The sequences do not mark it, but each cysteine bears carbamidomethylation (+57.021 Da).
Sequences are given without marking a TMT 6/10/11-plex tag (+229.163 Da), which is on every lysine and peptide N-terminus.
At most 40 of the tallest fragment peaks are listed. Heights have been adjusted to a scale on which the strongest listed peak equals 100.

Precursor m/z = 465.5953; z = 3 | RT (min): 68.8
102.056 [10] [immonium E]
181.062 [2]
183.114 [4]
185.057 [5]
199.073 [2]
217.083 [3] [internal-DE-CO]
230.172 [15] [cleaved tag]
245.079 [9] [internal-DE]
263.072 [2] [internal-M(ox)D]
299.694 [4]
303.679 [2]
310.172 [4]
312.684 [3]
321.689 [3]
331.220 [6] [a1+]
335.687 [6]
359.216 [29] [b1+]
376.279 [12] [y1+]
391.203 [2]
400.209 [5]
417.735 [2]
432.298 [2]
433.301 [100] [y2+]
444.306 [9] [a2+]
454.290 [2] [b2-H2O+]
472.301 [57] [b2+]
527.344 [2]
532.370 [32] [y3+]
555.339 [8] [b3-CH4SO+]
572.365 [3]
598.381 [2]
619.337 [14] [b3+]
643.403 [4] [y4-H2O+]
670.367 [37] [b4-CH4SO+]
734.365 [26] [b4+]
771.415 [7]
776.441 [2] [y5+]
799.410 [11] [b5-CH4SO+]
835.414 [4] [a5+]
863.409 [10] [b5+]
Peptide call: ELM(ox)DEVGK (99%)
Modified residues: oxidation on M3; Calculated mass: 1393.7529 Da; Precursor mass error: +8.0 ppm; Share of listed intensity explained: 87%; Bond coverage: 7 of 7; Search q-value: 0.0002; Species: Desulfitobacterium hafniense; Measured neutral mass: 1393.764 Da

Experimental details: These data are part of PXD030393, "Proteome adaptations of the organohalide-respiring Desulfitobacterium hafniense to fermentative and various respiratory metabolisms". Sample: Desulfitobacterium hafniense DCB-2. Sample conditions: strain: DCB-2; material: cells; extract: OFF-Gel peptide fraction; fraction: 01. Proteolysis: trypsin. Measured on Orbitrap Fusion Lumos (HCD).